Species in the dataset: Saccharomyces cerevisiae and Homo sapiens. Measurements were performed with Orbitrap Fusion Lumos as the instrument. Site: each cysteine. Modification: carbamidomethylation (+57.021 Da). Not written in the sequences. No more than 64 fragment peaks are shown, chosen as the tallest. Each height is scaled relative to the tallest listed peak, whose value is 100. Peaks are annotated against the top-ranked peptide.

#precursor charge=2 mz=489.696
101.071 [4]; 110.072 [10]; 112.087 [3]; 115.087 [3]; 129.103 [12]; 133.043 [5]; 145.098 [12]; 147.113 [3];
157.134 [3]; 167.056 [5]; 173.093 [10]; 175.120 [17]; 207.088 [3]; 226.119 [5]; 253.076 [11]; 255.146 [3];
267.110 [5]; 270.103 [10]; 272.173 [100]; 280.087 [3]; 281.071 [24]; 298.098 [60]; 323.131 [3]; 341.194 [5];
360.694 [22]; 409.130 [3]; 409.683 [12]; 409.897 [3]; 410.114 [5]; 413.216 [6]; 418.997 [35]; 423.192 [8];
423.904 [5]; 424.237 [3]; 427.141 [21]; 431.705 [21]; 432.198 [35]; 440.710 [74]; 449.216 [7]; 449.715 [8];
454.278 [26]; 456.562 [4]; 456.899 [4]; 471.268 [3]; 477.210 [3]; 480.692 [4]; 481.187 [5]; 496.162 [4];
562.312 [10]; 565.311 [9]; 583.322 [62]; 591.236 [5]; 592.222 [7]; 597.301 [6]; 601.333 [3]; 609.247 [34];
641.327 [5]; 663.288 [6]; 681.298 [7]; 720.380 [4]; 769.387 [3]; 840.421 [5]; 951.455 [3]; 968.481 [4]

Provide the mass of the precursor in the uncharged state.
Result 977.377 Da; calc: (m/z − 1.00728) × 2.

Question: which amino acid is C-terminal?
R (arginine).

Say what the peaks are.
[(175.120, "y1"), (272.173, "y2"), (681.298, "y5"), (409.683, "y6++"), (298.098, "b2"), (427.141, "b3"), (255.146, "y2-NH3"), (341.194, "y3-H3PO4"), (454.278, "y4-H3PO4"), (583.322, "y5-H3PO4"), (663.288, "y5-H2O"), (720.380, "y6-H3PO4"), (360.694, "y6-H3PO4++"), (280.087, "b2-H2O"), (409.130, "b3-H2O"), (609.247, "b5-H3PO4"), (133.043, "a1"), (270.103, "a2"), (440.710, "precursor-H3PO4++"), (480.692, "precursor-H2O++"), (481.187, "precursor-NH3++"), (267.110, "int(HE)"), (110.072, "H immonium"), (112.087, "R-NH3 immonium")]

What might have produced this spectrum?
1. CHELS[+79.9663]PR - 0.99

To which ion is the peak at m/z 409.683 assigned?
m/z 409.683 is due to y6++, that is, the last 6 residues (HELSPR), charge 2+.

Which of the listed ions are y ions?
y1, y2, y5 and y6.